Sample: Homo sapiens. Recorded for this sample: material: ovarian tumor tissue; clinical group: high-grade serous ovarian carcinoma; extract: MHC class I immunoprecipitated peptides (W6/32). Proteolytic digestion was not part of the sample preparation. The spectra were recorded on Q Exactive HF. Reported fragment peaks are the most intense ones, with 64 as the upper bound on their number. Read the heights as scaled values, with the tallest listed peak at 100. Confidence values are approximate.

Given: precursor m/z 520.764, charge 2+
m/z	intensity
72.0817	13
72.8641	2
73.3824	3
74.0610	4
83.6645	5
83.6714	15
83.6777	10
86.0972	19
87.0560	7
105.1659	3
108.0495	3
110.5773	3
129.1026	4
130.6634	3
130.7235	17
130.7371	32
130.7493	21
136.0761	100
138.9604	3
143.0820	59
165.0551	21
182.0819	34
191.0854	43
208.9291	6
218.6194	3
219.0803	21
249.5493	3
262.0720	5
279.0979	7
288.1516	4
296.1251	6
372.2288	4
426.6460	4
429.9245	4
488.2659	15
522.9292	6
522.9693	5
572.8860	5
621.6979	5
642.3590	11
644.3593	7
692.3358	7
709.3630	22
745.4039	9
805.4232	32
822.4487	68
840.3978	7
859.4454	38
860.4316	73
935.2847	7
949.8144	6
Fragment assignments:
136.0761,Y immonium
822.4487,y7
191.0854,a2
859.4454,b8
182.0819,y1
805.4232,y7-NH3
709.3630,y6
219.0803,b2
86.0972,L/I immonium
488.2659,b4
72.0817,V immonium
745.4039,b7
644.3593,b6
279.0979,y2-NH3
87.0560,N immonium
692.3358,y6-NH3
296.1251,y2
74.0610,T immonium
Proposed sequence: SMIRVGTNY [very high]
Elemental formula: C44H73N13O14S | Theoretical neutral mass: 1039.5121 Da | Intensity explained: 56% | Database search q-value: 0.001 | Protein: REST corepressor 2 (RCOR2, Q8IZ40) | Location: 44-52 | Taxon: Homo sapiens | Observed mass: 1039.513 Da